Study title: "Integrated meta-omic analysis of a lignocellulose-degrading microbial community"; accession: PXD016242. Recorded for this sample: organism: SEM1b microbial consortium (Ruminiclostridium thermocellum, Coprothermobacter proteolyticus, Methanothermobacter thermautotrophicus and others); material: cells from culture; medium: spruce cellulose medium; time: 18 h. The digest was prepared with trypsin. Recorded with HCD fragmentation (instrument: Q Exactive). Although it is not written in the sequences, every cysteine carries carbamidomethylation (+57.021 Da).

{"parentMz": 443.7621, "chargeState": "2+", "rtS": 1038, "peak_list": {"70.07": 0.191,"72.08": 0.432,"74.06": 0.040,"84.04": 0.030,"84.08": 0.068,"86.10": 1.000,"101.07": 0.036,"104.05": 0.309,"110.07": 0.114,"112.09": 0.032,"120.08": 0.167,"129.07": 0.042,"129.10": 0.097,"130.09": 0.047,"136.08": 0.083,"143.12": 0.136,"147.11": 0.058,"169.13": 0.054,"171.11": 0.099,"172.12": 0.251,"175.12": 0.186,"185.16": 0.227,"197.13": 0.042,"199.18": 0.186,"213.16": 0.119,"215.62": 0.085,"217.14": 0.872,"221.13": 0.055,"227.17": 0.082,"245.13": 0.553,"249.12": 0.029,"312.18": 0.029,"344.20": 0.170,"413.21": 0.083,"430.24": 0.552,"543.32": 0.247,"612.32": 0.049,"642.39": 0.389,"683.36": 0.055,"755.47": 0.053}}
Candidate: MLVIPASR (99%)
Bond coverage: 5 of 7
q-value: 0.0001
From protein: Probable 3-isopropylmalate dehydratase large subunit (leuC, O27439)
Protein positions: 325-332
Species: Methanothermobacter thermautotrophicus
Residues whose order the peaks leave open: P5-S7
Ion assignments: y1 (175.12), y4 (430.24), y4++ (215.62), y5 (543.32), y6 (642.39), y7 (755.47), b2 (245.13), b3 (344.20), y4-NH3 (413.21), a2 (217.14), internal LV-CO (185.16), internal LV (213.16), imm. P (70.07), imm. V (72.08), imm. L/I (86.10), imm. M (104.05), imm. R-NH3 (112.09)